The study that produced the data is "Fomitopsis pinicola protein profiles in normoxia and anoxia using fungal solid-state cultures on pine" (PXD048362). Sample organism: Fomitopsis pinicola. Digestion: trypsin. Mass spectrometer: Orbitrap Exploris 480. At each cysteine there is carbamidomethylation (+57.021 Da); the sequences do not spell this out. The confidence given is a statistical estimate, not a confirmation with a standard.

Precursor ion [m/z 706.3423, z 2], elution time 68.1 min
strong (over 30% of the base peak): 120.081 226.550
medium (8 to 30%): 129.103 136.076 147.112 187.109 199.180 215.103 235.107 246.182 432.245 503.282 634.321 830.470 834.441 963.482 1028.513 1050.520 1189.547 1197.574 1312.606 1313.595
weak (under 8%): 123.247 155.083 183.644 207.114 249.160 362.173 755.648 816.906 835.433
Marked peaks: 120.08 -> imm(F); 129.10 -> y_1-H2O; 147.11 -> y_1; 187.11 -> a_2; 207.11 -> internal FS-CO; 215.10 -> b_2; 235.11 -> internal FS; 246.18 -> y_2; 362.17 -> b_3; 432.25 -> y_4; 503.28 -> y_5; 634.32 -> y_6; 834.44 -> y_8; 963.48 -> y_9; 1050.52 -> y_10; 1197.57 -> y_11; 1312.61 -> y_12
Proposed sequence: VDFSESLMAGEVK
Confidence: 0.99
Mods: none; Elemental formula: C61H98N14O22S; Calculated monoisotopic mass: 1410.6701 Da; Mass error: -0.0 ppm; Explained intensity: 61%; Backbone bonds with an ion: 10 of 12; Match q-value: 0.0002; Source protein: cysteine--tRNA ligase (FOMPIDRAFT_1113207, S8FU15); Order taken from the database: S6-L7, G10-E11